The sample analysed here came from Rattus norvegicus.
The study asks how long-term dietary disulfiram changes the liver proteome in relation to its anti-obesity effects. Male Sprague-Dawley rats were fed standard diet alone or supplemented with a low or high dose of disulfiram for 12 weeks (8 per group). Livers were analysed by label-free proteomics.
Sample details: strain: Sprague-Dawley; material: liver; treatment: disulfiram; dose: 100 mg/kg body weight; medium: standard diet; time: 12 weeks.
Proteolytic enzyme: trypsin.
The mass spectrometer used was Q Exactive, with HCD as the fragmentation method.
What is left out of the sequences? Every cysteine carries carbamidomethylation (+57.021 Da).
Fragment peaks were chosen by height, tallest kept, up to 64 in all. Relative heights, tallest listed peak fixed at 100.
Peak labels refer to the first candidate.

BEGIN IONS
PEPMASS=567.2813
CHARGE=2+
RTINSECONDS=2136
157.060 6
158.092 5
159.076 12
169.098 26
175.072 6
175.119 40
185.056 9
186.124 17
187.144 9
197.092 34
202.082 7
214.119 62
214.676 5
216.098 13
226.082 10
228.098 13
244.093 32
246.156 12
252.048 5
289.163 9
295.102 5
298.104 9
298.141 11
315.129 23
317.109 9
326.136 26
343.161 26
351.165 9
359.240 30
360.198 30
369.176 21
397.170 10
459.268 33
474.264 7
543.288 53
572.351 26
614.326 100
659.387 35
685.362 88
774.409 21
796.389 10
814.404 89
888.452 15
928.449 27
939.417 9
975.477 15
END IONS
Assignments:
m/z 158.092: y1-NH3
m/z 159.076: b2
m/z 175.119: y1
m/z 228.098: b3-H2O
m/z 289.163: y2
m/z 317.109: SND internal
m/z 360.198: y3
m/z 459.268: y4
m/z 572.351: y5
m/z 659.387: y6
m/z 774.409: y7
m/z 888.452: y8
m/z 975.477: y9
Best candidate: ASSNDSLVANR
How sure: firm
Formula: C44H76N16O19
Precursor mass error: +0.7 ppm
Share of listed intensity explained: 25%
Bonds covered: 9 of 10
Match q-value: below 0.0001
From protein: Lamina-associated polypeptide 2, isoform beta (Tmpo, Q62733)
Protein's organism: Rattus norvegicus
Measured neutral mass: 1132.548 Da
Order not shown by the fragments: A1-S2